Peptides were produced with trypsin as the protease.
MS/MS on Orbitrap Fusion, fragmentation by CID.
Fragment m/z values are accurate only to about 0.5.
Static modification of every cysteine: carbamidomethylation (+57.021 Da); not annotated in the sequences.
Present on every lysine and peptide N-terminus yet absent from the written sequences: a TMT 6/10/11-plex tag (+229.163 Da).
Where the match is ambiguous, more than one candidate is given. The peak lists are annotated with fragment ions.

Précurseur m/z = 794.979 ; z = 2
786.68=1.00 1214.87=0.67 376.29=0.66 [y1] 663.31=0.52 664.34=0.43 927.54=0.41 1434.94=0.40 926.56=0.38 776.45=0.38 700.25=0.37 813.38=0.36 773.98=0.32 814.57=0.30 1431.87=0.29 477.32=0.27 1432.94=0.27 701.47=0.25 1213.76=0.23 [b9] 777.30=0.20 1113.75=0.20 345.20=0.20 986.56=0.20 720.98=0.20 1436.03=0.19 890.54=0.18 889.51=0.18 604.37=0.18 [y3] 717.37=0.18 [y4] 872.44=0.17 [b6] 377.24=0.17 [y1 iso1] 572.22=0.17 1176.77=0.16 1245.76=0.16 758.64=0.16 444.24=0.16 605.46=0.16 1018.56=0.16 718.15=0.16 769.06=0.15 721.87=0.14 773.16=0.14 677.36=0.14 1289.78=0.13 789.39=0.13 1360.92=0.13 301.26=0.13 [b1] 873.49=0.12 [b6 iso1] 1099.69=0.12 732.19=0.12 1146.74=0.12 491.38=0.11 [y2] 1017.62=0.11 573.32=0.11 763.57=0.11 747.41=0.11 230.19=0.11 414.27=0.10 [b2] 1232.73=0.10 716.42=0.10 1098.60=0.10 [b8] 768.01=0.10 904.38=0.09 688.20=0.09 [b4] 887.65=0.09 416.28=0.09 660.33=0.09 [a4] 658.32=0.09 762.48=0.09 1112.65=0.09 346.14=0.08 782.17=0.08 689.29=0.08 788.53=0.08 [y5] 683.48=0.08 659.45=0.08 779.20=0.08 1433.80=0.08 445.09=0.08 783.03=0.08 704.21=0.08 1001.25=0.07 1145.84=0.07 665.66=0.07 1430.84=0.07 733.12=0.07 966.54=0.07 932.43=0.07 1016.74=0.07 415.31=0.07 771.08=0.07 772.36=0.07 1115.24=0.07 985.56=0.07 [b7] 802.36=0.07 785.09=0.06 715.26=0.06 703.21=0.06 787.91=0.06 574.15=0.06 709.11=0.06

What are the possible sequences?
AICNLAILDK [confident, 99%]

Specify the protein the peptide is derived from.
Importin subunit alpha (PAPYR_3162, A0ABQ8UMY3), residues 128 to 137.

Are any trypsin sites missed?
None.